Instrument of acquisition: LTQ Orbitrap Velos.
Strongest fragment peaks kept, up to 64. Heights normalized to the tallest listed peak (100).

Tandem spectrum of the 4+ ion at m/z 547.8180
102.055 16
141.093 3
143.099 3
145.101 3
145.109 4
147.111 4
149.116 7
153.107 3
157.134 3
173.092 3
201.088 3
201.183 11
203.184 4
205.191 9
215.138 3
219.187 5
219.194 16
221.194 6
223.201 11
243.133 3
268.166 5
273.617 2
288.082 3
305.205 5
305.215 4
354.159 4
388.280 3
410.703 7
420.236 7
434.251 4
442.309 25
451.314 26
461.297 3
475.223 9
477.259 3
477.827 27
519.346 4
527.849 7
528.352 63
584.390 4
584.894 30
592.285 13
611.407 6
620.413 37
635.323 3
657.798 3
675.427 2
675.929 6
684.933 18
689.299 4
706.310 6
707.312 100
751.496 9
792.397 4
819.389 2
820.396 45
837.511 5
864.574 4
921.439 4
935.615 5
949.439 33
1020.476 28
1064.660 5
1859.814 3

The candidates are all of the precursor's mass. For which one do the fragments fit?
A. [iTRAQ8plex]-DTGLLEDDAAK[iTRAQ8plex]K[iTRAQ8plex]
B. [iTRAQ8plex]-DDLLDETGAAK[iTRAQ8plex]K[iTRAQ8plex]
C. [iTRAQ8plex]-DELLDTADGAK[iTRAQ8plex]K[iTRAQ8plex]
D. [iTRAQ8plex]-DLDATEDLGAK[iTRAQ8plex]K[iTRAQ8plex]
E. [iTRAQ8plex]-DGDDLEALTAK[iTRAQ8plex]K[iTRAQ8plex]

E
A count of matched b and y ions gives 4 for A, 4 for B, 4 for C, 6 for D and 14 for E.

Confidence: 99%
What each peak is: {"707.312": "b4", "528.352": "y4++", "820.396": "b5", "620.413": "y6++", "949.439": "b6", "584.894": "y5++", "1020.476": "b7", "477.827": "y3++", "451.314": "y1", "442.309": "y2++", "684.933": "y7++", "102.055": "imm. E", "592.285": "b3", "420.236": "b1", "675.929": "y7-H2O++", "611.407": "y6-H2O++", "305.215": "cleaved tag", "792.397": "a5", "921.439": "a6", "689.299": "b4-H2O", "519.346": "y4-H2O++", "288.082": "internal GDD", "477.259": "b2", "243.133": "internal LE", "215.138": "internal LT", "201.088": "internal EA", "173.092": "internal TA"}